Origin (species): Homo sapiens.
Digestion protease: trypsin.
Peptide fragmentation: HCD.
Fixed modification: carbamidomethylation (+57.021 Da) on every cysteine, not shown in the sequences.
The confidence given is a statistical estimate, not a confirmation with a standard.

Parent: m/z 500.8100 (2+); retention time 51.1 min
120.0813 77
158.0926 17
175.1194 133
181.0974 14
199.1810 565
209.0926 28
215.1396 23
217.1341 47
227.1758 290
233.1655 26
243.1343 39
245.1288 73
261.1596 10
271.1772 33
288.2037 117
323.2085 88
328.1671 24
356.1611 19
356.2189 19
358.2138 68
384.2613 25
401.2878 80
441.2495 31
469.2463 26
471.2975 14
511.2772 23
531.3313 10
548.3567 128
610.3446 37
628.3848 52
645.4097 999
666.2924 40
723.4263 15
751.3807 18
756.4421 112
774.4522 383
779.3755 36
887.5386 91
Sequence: LLQ[Deamidated]PFLLR [90%]
Modifications: deamidation on Q3; Calculated monoisotopic mass: 999.6117 Da; Share of listed intensity explained: 89%; Organism: Homo sapiens; Observed mass: 999.605 Da; Residues the ladder does not order: none
Assignments: 120.08 = immonium F, 158.09 = y1-NH3, 175.12 = y1, 199.18 = a2, 215.14 = int(LQ[Deamidated]-CO), 217.13 = int(PF-CO), 227.18 = b2, 233.17 = int(FL-CO), 243.13 = int(LQ[Deamidated]), 245.13 = int(PF), 261.16 = int(FL), 271.18 = y2-NH3, 288.20 = y2, 323.21 = y5(2+), 356.22 = b3, 358.21 = int(PFL), 384.26 = y3-NH3, 401.29 = y3, 471.30 = int(PFLL), 531.33 = y4-NH3, 548.36 = y4, 628.38 = y5-NH3, 645.41 = y5, 774.45 = y6, 887.54 = y7